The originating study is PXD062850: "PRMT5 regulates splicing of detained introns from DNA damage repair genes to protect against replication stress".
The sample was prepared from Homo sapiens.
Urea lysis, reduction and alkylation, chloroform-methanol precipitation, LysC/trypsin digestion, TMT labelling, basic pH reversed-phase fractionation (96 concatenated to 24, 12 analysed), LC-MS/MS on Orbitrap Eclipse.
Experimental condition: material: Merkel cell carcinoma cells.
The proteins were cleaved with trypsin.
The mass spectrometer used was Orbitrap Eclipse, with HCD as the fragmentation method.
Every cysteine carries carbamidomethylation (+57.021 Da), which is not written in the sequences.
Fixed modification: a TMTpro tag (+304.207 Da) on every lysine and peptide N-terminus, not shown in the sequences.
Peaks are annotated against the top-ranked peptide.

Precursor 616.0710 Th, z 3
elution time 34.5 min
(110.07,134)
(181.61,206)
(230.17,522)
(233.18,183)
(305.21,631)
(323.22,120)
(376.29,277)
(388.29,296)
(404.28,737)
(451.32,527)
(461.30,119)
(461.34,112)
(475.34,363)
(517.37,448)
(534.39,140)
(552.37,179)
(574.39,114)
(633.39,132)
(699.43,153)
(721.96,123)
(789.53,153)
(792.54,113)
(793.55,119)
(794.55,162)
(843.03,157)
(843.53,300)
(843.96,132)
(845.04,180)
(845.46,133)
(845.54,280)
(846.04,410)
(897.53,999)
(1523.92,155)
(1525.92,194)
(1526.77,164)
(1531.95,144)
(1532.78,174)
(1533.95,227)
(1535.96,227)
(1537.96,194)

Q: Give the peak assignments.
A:
451.32,y1 +K
552.37,y2 +T
699.43,y3 +F
897.53,y5 +PT
721.96,y7^2 +LK
404.28,b1 +V
517.37,b2 +L
475.34,b3^2 +K
574.39,b5^2 +PT
376.29,a1
305.21,tag ion

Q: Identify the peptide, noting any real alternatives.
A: VLKPTFTK (99%)

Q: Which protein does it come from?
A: Ubiquitin carboxyl-terminal hydrolase 39 (USP39, Q53GS9), residues 192 to 199.

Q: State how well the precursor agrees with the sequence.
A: The m/z calculates to 616.0709, so the error is +0.1 ppm.

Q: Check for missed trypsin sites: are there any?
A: None were missed.

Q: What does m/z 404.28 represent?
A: m/z 404.28 is identified as b1, representing the first residue (V), charge 1+.